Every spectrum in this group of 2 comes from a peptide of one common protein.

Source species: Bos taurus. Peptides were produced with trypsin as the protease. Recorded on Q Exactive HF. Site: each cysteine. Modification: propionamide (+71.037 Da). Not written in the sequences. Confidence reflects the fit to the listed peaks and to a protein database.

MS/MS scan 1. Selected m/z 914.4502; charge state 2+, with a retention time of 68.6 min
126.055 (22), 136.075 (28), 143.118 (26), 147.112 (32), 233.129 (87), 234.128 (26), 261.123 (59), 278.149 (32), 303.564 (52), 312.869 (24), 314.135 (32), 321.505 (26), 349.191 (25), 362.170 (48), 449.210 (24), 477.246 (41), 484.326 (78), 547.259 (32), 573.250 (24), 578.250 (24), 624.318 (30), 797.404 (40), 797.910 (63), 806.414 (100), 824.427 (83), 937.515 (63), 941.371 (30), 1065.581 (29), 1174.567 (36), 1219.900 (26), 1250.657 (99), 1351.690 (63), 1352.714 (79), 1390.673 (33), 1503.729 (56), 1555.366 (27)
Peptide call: TDPYTGQQISLFQAMK 99%
Interpreted peaks: 136.075 [imm(Y)], 147.112 [y1], 261.123 [y2-NH3], 278.149 [y2], 314.135 [b3], 349.191 [y3], 362.170 [PYT internal], 477.246 [y4], 578.250 [b5], 624.318 [y5], 797.404 [y14-H2O++], 797.910 [y14-NH3++], 806.414 [y14++], 824.427 [y7], 937.515 [y8], 1065.581 [y9], 1250.657 [y11], 1351.690 [y12]

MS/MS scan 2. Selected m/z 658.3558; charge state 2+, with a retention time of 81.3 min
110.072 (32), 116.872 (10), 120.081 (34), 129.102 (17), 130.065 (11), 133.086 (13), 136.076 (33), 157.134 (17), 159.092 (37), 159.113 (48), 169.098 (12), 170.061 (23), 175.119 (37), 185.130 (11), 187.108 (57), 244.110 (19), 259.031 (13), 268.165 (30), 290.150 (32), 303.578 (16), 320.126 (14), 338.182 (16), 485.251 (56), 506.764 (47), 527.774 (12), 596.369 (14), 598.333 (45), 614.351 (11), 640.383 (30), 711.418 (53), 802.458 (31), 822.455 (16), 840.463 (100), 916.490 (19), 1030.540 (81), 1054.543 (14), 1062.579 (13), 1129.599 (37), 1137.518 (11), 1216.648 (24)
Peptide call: VSVW[+3.9949]ELLFYR 90%
Interpreted peaks: 120.081 [imm(F)], 136.076 [imm(Y)], 159.092 [imm(W)], 159.113 [a2], 169.098 [b2-H2O], 175.119 [y1], 187.108 [b2], 268.165 [b3-H2O], 290.150 [VW[+3.9949] internal], 320.126 [W[+3.9949]E internal], 338.182 [y2], 485.251 [y3], 506.764 [y7-H2O++], 598.333 [y4], 711.418 [y5], 822.455 [y6-H2O], 840.463 [y6], 1030.540 [y7], 1129.599 [y8], 1216.648 [y9]

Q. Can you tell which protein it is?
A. Epiplakin 1 (EPPK1, A0A3Q1LMV9).